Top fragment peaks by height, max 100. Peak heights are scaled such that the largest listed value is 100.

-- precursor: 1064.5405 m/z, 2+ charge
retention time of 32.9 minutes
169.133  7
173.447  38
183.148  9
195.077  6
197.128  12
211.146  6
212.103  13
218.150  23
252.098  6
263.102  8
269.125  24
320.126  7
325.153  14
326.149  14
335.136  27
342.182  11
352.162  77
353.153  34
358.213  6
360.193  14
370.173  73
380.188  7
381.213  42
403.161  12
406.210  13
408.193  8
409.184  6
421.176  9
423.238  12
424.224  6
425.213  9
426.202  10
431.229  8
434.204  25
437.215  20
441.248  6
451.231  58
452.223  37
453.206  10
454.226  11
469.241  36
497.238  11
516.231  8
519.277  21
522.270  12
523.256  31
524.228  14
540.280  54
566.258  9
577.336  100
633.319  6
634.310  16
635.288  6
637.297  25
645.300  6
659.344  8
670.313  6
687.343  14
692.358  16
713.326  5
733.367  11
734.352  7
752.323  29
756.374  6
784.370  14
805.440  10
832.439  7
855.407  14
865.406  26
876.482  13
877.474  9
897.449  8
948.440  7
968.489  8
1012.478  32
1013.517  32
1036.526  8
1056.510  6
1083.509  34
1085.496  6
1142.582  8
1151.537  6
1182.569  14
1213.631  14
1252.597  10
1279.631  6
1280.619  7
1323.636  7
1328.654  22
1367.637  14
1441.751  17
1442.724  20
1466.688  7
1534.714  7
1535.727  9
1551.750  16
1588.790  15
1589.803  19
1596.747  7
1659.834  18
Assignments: 218.150 y2; 381.213 y3; 577.336 y5; 692.358 y6; 805.440 y7; 876.482 y8; 1142.582 y10; 1213.631 y11; 1328.654 y12; 1441.751 y13; 1588.790 y14; 1659.834 y15; 212.103 b2; 269.125 b3; 370.173 b4; 469.241 b5; 540.280 b6; 687.343 b7; 1252.597 b12; 1323.636 b13; 1551.750 b15; 195.077 b2-NH3; 252.098 b3-NH3; 352.162 b4-H2O; 451.231 b5-H2O; 522.270 b6-H2O; 523.256 b6-NH3; 670.313 b7-NH3; 897.449 b9-H2O; 968.489 b10-H2O; 1534.714 b15-NH3; 441.248 a5; 169.133 internal PV-CO; 197.128 internal PV; 360.193 internal PVY; 409.184 internal AEHA; 431.229 internal PVYA; 437.215 internal HALD; 1535.727 b15-NH3 13C; 1589.803 y14 13C
Suggested sequence: (+26)-QGGTVAFIDAEHALDPVYAK
Conf.: very likely
Other possibilities: -
Monoisotopic mass: 2127.0637 Da | Share of listed intensity explained: 52% | Bonds covered: 15 of 19 | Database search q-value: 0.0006 | Species: Fusobacterium nucleatum

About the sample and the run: This one is from Fusobacterium nucleatum subsp. nucleatum ATCC 23726. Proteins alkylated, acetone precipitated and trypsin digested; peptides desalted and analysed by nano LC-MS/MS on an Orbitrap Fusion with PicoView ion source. Experimental condition: strain: ATCC 23726. Enzymatic digestion was performed using trypsin. Instrument = Orbitrap Fusion; fragmentation = HCD.